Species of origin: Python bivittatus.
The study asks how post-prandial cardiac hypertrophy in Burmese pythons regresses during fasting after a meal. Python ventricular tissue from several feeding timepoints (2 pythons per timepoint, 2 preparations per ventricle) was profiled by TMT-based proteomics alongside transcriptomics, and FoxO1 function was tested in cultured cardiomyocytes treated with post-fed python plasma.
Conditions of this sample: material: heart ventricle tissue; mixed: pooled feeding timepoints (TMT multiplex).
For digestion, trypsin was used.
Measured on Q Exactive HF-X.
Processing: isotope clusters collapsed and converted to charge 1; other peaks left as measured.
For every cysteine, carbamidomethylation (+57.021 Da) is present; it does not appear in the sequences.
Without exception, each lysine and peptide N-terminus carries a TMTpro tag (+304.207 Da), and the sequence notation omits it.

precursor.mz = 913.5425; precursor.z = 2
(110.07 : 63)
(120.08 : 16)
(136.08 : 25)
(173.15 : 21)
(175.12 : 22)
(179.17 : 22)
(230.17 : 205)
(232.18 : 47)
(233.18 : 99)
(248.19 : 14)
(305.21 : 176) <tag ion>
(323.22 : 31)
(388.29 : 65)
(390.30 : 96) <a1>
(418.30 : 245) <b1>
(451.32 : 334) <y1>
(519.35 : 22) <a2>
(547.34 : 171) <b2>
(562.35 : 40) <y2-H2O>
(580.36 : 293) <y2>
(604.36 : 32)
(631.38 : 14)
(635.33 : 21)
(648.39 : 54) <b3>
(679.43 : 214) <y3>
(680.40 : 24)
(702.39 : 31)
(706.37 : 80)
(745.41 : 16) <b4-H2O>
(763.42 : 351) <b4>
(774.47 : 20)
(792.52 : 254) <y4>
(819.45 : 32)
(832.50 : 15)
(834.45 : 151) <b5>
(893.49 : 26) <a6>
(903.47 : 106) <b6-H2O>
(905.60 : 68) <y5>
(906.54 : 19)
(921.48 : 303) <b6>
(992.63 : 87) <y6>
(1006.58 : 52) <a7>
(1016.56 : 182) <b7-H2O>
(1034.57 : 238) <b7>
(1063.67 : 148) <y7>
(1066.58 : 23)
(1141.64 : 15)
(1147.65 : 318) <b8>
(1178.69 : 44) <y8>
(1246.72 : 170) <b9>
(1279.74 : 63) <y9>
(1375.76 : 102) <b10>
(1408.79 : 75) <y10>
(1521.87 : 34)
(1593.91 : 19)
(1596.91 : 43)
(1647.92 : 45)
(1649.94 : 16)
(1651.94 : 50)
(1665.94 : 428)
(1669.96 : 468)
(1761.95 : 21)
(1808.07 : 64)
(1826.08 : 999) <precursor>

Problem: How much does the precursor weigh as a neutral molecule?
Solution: A neutral mass of 1825.070 Da follows from (m/z − 1.00728) × 2.

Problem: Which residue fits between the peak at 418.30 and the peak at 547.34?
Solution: A difference of 129.04 is observed; it matches glutamate (E), residue mass 129.04.

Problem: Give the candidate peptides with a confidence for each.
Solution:
- LETDASILVEK, probability 99%

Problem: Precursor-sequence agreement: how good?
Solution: From the calculated m/z, 913.5420, an error of +0.6 ppm follows.

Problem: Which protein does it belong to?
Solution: Phosphopantothenate--cysteine ligase (PPCS, A0A9F2WGV1), residues 59 to 69.